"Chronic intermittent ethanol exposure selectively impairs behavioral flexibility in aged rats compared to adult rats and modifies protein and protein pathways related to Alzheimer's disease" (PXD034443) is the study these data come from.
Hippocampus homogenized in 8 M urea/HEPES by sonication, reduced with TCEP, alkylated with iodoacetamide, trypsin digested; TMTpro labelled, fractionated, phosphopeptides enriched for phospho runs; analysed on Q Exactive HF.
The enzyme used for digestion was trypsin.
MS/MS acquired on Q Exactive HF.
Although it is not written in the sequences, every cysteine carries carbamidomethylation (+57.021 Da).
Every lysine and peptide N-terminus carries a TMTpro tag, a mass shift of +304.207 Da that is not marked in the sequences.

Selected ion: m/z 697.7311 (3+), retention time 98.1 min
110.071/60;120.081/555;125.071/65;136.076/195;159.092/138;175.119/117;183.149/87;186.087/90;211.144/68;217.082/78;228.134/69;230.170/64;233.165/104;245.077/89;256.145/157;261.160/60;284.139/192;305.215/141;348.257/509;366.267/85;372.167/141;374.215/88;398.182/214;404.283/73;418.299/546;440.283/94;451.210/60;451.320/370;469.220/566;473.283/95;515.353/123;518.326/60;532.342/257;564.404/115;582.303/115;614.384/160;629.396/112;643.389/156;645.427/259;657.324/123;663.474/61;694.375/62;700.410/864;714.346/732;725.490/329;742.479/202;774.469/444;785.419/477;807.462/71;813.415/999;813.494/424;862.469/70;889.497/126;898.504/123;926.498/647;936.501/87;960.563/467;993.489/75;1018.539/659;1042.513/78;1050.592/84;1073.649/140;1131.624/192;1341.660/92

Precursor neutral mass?
With 1.00728 as the proton mass, (m/z − 1.00728) × 3 = 2090.171 Da.

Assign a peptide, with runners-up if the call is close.
1) LNLEN[Deamidated]EIFIGGLVGAAR	99%

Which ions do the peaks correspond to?
imm(F) (120.08), y1 (175.12), internal IGG (228.13), cleaved tag (305.22), y4 (374.22), b1 (418.30), y5 (473.28), b2 (532.34), y7 (643.39), b3 (645.43), y8 (700.41), b4 (774.47), y9 (813.49), b5 (889.50), y10 (960.56), b6 (1018.54), y11 (1073.65), b7 (1131.62)

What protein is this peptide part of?
Contactin-associated protein 1 (Cntnap1, P97846), residues 296 to 312.

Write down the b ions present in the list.
b1, b2, b3, b4, b5, b6 and b7.

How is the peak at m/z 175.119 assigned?
The peak at m/z 175.119 is y1: the last residue (R), charge 1+.